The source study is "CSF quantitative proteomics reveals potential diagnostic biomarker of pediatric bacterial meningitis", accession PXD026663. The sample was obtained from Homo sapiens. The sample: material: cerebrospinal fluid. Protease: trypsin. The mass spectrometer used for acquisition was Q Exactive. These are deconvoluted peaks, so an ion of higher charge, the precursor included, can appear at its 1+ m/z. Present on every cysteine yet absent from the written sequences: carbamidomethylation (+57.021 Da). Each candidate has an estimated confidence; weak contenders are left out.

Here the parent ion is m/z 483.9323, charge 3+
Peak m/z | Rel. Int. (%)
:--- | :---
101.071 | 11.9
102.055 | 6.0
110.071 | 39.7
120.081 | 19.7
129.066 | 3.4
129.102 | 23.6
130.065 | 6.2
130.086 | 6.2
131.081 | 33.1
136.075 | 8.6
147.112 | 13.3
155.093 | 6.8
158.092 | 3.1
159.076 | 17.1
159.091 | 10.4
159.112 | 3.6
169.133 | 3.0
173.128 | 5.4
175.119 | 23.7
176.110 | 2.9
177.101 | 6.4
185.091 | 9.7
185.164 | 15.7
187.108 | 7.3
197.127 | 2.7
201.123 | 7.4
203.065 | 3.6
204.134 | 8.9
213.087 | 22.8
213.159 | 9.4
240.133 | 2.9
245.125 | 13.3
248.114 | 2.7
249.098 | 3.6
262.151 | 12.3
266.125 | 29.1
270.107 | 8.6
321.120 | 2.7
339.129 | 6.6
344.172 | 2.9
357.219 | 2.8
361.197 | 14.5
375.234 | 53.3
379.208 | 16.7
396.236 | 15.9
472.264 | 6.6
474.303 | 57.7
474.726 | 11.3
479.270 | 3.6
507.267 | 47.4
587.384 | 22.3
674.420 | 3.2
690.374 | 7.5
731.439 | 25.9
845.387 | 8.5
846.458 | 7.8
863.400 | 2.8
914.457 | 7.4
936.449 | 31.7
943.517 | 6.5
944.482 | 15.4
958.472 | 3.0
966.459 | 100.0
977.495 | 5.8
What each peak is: 175.119 is y1+ +R, 262.151 is y2+ +S, 375.234 is y3+ +I, 474.303 is y4+ +V, 587.384 is y5+ +L, 674.420 is y6+ +S, 731.439 is y7+ +G, 846.458 is y8+ +D, 943.517 is y9+ +P, 472.264 is y9++, 266.125 is b2+ +HQ, 379.208 is b3+ +L, 507.267 is b4+ +Q, 863.400 is b8+, 158.092 is y1-NH3+, 245.125 is y2-NH3+, 357.219 is y3-H2O+, 248.114 is b2-H2O+, 249.098 is b2-NH3+, 361.197 is b3-H2O+, 845.387 is b8-H2O+, 958.472 is b9-H2O+, 479.270 is a4+, 173.128 is internal-SL-CO, 185.091 is internal-PD-CO, 185.164 is internal-LV-CO, 201.123 is internal-SL, 213.087 is internal-PD, 213.159 is internal-LV, 270.107 is internal-PDG, 101.071 is imm. Q, 110.071 is imm. H
First choice: HQLQPDGSLVISR
Certainty: confident, 99%
Mods: none; Mass error: +1.0 ppm; Share of listed intensity explained: 55%; Protein match: Papilin (PAPLN, O95428); Precursor neutral mass: 1448.775 Da